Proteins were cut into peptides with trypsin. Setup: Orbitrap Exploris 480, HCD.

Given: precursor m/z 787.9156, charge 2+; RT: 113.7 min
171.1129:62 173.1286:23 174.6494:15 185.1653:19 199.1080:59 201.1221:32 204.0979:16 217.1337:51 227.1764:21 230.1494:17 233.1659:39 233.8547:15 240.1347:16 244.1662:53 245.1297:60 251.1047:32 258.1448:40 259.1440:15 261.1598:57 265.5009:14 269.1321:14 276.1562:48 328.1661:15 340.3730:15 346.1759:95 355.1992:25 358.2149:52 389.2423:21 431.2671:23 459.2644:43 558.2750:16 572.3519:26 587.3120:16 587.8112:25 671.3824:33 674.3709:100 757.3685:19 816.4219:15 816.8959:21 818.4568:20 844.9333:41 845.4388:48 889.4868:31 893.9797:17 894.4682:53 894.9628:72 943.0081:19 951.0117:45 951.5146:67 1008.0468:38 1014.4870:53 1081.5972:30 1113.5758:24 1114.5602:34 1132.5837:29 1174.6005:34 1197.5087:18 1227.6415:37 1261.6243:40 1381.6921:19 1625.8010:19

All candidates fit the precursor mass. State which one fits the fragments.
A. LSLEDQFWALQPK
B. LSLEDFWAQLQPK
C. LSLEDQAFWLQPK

The peptide is LSLEDQAFWLQPK (C). Compare the matched b and y ions: 6 for A, 5 for B and 9 for C.

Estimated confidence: 0.99
Ions assigned: 173.1286 is a2, 201.1221 is b2, 244.1662 is y2, 355.1992 is y3-NH3, 558.2750 is b5, 671.3824 is y5, 757.3685 is b7, 818.4568 is y6, 889.4868 is y7, 1114.5602 is y9-H2O, 1132.5837 is y9, 1261.6243 is y10